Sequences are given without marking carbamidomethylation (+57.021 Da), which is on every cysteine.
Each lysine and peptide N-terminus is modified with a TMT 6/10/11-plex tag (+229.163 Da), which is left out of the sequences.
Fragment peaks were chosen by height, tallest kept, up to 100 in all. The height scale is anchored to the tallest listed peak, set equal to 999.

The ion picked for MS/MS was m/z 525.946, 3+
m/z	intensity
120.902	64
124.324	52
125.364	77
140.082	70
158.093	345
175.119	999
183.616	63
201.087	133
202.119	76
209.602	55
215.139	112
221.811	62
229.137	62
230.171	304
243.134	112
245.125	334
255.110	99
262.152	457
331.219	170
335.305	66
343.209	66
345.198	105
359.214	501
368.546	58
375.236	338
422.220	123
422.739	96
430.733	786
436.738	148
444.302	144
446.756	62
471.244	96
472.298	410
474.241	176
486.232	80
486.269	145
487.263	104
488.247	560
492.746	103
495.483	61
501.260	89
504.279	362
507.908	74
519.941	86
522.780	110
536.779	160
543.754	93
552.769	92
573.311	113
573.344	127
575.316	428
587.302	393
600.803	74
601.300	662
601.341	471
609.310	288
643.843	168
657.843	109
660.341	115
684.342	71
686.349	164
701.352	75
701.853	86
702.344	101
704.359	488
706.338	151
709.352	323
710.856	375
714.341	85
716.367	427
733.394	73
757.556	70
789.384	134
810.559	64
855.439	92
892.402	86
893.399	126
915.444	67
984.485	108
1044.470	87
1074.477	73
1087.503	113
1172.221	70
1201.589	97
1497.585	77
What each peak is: 175.119 y1+, 430.733 y7++, 601.300 b8++, 488.247 y8++, 359.214 b1+, 704.359 y6+, 601.341 b3+, 262.152 y2+, 575.316 y5+, 716.367 b4+, 472.298 b2+, 504.279 y4+, 158.093 y1-NH3+, 375.236 y3+, 245.125 y2-NH3+, 230.171 whole tag, 609.310 y10++, 331.219 a1+, 686.349 y6-H2O+, 536.779 b7++, 436.738 b5++, 486.269 y4-H2O+, 444.302 a2+, 201.087 int(EA), 573.344 a3+, 422.220 y7-NH3++, 1087.503 y9-NH3+, 243.134 int(LE), 215.139 int(LE-CO), 657.843 b9++, 984.485 b6-NH3+, 492.746 b6-NH3++, 1201.589 b8+, 552.769 y9++, 855.439 b5-NH3+, 501.260 b6++, 701.853 b10++ M+1, 519.941 p-H2O+++, 486.232 int(REAE), 701.352 b10++, 600.803 y10-NH3++
Interpretation: ELEDREAELSR - very high
Mods: only the fixed ones
Share of listed intensity explained: 70%
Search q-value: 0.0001
Protein match: MICOS complex subunit Mic25 (Chchd6, Q91VN4)
Residues: 178-188
Taxon: Mus musculus
Observed mass: 1574.816 Da
Residues the ladder does not order: none
Further peaks fit a co-eluting peptide: DEVSESR, charge 2, m/z 525.77; its peaks: 474.241 b2+, 573.311 b3+, 660.341 b4+, 706.338 y6+, 789.384 b5+

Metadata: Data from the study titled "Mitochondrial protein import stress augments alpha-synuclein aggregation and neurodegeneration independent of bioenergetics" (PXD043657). Biological source: Mus musculus. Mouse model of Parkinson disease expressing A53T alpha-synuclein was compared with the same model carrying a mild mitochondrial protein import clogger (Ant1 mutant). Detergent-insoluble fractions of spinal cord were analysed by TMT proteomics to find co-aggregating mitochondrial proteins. Sample details: material: spinal cord, Triton X-100 insoluble fraction; extract: 0.5% Triton X-100 insoluble fraction. The digest was prepared with trypsin. Measured on Orbitrap Fusion Lumos.